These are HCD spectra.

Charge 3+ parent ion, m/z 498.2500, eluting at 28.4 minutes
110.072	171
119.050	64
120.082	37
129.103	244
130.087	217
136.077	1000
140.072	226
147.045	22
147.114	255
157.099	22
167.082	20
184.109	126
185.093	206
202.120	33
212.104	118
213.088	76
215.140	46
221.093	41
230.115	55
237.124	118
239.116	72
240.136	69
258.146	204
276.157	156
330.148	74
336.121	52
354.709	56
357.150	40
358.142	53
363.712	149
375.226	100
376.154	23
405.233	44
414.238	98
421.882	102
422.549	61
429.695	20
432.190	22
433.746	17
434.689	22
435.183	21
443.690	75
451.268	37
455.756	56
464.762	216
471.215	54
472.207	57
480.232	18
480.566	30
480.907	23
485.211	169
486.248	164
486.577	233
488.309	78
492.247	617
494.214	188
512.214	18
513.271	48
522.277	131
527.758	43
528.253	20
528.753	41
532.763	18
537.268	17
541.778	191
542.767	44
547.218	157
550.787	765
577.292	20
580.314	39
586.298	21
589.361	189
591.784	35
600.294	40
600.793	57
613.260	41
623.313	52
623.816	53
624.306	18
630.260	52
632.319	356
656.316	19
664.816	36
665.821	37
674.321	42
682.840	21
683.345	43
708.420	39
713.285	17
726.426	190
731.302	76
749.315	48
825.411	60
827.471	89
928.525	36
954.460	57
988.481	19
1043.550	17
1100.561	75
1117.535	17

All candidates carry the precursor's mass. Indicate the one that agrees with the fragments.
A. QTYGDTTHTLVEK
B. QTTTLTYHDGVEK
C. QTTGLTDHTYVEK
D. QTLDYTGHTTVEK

QTYGDTTHTLVEK, choice A.

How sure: confident
Assigned peaks: 110.072 is immonium H, 129.103 is y1-H2O, 130.087 is y1-NH3, 136.077 is immonium Y, 147.114 is y1, 202.120 is a2, 212.104 is b2-H2O, 213.088 is b2-NH3, 215.140 is TL internal, 221.093 is YG internal, 230.115 is b2, 239.116 is TH internal, 258.146 is y2-H2O, 276.157 is y2, 336.121 is YGD internal, 354.709 is y6-H2O^2+, 363.712 is y6^2+, 375.226 is y3, 376.154 is b3-NH3, 405.233 is y7-H2O^2+, 414.238 is y7^2+, 421.882 is y11^3+, 432.190 is b4-H2O, 443.690 is b8-H2O^2+, 451.268 is HTLV internal, 455.756 is y8-H2O^2+, 464.762 is y8^2+, 488.309 is y4, 492.247 is p-H2O^3+, 494.214 is b9-H2O^2+, 513.271 is y9-H2O^2+, 522.277 is y9^2+, 541.778 is y10-H2O^2+, 547.218 is b5-H2O, 550.787 is y10^2+, 589.361 is y5, 600.294 is b11-H2O^2+, 600.793 is b11-NH3^2+, 623.313 is y11-H2O^2+, 623.816 is y11-H2O^2+ isotope, 632.319 is y11^2+, 664.816 is b12-H2O^2+, 674.321 is y12-NH3^2+, 682.840 is y12^2+, 708.420 is y6-H2O, 726.426 is y6, 749.315 is b7-H2O, 827.471 is y7, 928.525 is y8, 1043.550 is y9, 1100.561 is y10